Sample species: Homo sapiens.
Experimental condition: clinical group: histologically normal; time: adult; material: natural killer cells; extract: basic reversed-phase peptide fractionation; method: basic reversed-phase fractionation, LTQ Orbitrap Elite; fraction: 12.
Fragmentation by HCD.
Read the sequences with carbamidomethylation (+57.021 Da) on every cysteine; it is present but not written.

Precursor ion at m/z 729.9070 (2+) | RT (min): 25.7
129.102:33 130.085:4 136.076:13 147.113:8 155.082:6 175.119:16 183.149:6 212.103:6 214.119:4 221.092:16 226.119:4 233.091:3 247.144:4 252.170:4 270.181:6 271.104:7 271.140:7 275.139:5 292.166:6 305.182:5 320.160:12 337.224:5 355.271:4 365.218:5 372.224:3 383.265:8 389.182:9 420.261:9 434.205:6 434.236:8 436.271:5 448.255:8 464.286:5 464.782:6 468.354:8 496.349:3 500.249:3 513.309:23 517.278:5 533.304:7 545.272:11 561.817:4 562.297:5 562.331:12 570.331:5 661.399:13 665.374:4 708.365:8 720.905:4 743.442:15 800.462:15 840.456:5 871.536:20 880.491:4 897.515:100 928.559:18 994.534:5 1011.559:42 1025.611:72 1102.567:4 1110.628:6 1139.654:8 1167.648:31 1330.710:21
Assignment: KYGVNPGPIVGTTR
Confidence: 0.99
Calculated monoisotopic mass: 1457.7991 Da; Intensity explained: 55%; Bonds covered: 10 of 13; Precursor neutral mass: 1457.799 Da
Peak labels: 897.515: y9; 1011.559: y10; 1167.648: y12; 1330.710: y13; 221.092: int YG; 175.119: y1; 800.462: y8; 743.442: y7; 136.076: imm(Y); 320.160: int YGV; 545.272: b5-NH3; 420.261: a4; 448.255: b4; 434.236: y4; 533.304: y5; 271.140: int GVN; 292.166: b2; 434.205: int YGVN; 1110.628: y11; 212.103: int NP; 270.181: int IVG; 155.082: int PG; 994.534: y10-NH3; 275.139: b2-NH3; 562.297: b5; 464.286: int PGPIV; 365.218: int PGPI; 880.491: y9-NH3; 720.905: p-H2O^2+; 214.119: int VN; 372.224: y7^2+